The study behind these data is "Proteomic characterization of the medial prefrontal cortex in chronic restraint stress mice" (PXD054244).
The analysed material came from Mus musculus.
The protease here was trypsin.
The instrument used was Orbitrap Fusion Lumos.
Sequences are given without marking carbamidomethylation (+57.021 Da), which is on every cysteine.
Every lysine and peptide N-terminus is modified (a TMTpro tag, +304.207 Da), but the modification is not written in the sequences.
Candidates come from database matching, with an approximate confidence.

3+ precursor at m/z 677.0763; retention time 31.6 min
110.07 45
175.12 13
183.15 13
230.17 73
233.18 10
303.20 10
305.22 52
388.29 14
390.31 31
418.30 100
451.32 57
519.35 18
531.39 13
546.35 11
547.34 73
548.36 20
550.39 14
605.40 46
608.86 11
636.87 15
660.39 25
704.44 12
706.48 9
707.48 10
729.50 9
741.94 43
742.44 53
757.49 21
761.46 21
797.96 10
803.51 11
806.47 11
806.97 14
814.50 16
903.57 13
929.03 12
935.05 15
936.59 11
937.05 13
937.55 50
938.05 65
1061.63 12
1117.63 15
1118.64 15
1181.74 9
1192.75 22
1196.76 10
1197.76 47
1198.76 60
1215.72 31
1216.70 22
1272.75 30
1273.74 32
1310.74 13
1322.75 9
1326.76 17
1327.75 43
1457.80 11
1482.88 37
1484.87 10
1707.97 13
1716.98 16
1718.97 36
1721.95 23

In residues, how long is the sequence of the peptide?
A total of 15 residues.

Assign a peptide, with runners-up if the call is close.
1. LEPLGPGGVSGRPGK (0.99)

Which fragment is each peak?
303.20 = y3^2, 305.22 = whole tag, 390.31 = a1, 418.30 = b1, 451.32 = y1, 519.35 = a2, 547.34 = b2, 605.40 = y3, 636.87 = y11^2, 741.94 = y13^2, 742.44 = y13^2+i, 757.49 = b4, 761.46 = b13^2, 797.96 = y14-NH3^2, 806.47 = y14^2, 806.97 = y14^2+i, 814.50 = b5, 1061.63 = y8, 1215.72 = y10, 1272.75 = y11, 1482.88 = y13

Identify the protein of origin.
Protein bassoon (Bsn, O88737), residues 3263 to 3277.